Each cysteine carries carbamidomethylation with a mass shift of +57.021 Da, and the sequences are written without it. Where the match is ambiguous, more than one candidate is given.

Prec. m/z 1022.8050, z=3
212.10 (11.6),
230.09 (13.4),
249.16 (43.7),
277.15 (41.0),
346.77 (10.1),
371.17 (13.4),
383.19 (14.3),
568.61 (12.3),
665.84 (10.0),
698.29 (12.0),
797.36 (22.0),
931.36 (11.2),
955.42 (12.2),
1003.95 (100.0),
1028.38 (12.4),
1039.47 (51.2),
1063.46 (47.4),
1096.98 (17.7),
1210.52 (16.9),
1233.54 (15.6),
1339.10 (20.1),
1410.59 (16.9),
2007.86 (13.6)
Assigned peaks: 212.10 is int NP; 249.16 is a2; 277.15 is b2; 371.17 is int PLC; 383.19 is int PGID; 698.29 is y5; 797.36 is y6; 955.42 is y16²⁺; 1003.95 is y17²⁺; 1039.47 is y18²⁺; 1063.46 is y8; 1096.98 is y19²⁺; 1210.52 is y9; 1233.54 is y21²⁺; 1410.59 is y11
Leading candidate: YINPLCLDAPGIDDVAEFHEVCESFR - fairly high, 90%
Modified residues: only the fixed ones
Share of listed intensity explained: 81%
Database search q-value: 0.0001
Protein match: Myosin-A (O00934)
Species: Toxoplasma gondii
Observed mass: 3065.393 Da
Order not fixed by the main ion series: Y1-I2, N3-L5, C6-L7, G11-V15, A16-E17, H19-E20, C22-R26

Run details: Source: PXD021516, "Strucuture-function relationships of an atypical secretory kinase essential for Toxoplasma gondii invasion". This sample is of Toxoplasma gondii GT1 origin. RON4 immunoprecipitate run into SDS-PAGE gel, in-gel trypsin digestion, nanoLC (Easy nLC 1000, C18) on Q Exactive Plus Orbitrap. Proteolysis was carried out with trypsin. Instrument: Q Exactive Plus.